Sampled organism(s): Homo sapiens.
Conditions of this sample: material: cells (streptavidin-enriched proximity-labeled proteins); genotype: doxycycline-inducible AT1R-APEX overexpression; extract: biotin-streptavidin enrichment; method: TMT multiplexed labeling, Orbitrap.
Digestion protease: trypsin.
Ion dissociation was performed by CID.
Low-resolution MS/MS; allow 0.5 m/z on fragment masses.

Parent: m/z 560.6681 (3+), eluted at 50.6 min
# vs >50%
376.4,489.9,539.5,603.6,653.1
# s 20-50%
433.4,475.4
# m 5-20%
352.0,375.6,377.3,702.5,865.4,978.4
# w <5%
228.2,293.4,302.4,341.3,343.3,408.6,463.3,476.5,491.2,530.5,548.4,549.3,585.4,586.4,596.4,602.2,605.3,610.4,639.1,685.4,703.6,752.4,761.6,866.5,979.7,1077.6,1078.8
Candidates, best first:
  (+229.16)-C(+57.02)AYQILVQVK(+229.16) - 99%
Elemental formula: C71[13C]8H132N16[15N]2O19S | Monoisotopic mass: 1678.9846 Da | Error: -1.3 ppm | Intensity explained: 93% | Backbone bonds with an ion: 7 of 9 | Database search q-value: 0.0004 | Source protein: Serine/threonine-protein phosphatase 5 (PPP5C, P53041)
Assigned peaks:
376.4 y1 +K(+229.16)
475.4 y2 +V
302.4 y3²⁺ +Q
702.5 y4 +V
408.6 y5²⁺ +L
610.4 y8²⁺ +YQI
752.4 b4
865.4 b5 +I
433.4 b5²⁺
978.4 b6 +L
489.9 b6²⁺
1077.6 b7 +V
539.5 b7²⁺
603.6 b8²⁺ +Q
653.1 b9²⁺ +V
585.4 y3-H2O
586.4 y3-NH3
596.4 a3
377.3 y1 13C
476.5 y2 13C
703.6 y4 13C
866.5 b5 13C
1078.8 b7 13C